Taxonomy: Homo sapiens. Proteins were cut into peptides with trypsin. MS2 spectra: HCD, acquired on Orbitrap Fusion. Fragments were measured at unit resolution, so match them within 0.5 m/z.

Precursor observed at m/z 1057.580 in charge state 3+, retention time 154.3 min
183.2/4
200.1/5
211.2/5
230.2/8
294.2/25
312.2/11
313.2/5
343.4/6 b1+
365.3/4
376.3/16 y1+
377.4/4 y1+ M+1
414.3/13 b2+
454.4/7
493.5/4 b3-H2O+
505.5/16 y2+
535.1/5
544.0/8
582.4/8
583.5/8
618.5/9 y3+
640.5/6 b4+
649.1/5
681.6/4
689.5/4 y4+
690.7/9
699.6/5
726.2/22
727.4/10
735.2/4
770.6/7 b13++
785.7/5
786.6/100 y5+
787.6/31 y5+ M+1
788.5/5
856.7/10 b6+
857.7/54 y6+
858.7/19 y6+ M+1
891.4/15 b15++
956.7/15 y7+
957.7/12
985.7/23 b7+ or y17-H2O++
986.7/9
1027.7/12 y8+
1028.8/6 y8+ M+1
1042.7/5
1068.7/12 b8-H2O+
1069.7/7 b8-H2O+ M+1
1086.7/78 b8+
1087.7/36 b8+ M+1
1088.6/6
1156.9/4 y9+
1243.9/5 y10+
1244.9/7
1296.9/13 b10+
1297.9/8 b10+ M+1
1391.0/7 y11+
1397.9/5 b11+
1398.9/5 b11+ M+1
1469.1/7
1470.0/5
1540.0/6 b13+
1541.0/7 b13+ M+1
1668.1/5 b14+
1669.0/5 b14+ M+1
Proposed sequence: (tmt)-LAPESEETPLTAAQLFSEAVAPAIEK(tmt)
Posterior probability: 99%
PTMs: a TMT 6/10/11-plex tag on the N-terminus and a TMT 6/10/11-plex tag on K26 | Formula: C137[13C]8H234N30[15N]2O46 | Protein: Large ribosomal subunit protein mL41 (MRPL41, Q8IXM3) | Protein positions: 77-102 | Organism: Homo sapiens | Order taken from the database: P3-E4, S5-E6, E7-T8, P9-L10